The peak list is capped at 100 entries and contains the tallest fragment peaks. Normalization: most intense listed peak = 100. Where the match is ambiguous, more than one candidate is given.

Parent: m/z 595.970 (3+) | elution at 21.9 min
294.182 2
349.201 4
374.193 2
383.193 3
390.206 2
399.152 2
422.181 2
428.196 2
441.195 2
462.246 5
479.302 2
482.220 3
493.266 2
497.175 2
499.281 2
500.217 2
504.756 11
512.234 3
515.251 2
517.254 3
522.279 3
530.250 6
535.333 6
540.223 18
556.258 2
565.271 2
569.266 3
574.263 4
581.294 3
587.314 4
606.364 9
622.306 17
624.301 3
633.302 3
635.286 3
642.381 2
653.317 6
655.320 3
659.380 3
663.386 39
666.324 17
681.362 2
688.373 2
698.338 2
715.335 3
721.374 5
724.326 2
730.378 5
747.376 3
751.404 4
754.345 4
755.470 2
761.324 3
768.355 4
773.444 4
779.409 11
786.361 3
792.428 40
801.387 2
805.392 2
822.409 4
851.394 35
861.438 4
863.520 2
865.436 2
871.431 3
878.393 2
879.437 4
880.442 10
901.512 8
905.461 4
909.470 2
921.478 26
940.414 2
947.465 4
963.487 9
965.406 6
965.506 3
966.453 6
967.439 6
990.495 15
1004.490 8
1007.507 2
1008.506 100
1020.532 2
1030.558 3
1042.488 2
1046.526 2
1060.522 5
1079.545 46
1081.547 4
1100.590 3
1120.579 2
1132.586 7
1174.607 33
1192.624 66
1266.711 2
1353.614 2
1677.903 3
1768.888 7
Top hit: HSEQLALQGTVC(cam)LSSR (confidence 0.90)
Elemental formula: C73H124N24O26S | Neutral mass: 1784.888 Da | Order taken from the database: H1-A6, C12-R16
Annotated peaks:
  622.31 y(5)
  721.37 y(6)
  822.41 y(7)
  879.44 y(8)
  1007.51 y(9)
  1120.58 y(10)
  666.32 b(6)
  779.41 b(7)
  390.21 b(7)^2
  805.39 y(7)-NH3
  861.44 y(8)-H2O
  1174.61 y(11)-NH3
  587.31 y(11)-H2O^2
  947.47 b(9)-NH3

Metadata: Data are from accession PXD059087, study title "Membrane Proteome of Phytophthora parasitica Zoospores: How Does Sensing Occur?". The sample was prepared from Phytophthora nicotianae. The sample: material: zoospore flagella membrane fraction; time: zoospore stage; medium: V8 liquid medium, then 2% water agar for 7 days, zoospores released in water; extract: membrane-enriched (Mem-PER), SDS-PAGE gel band in-gel tryptic digest. Enzyme: trypsin. The mass spectrometer was timsTOF Pro.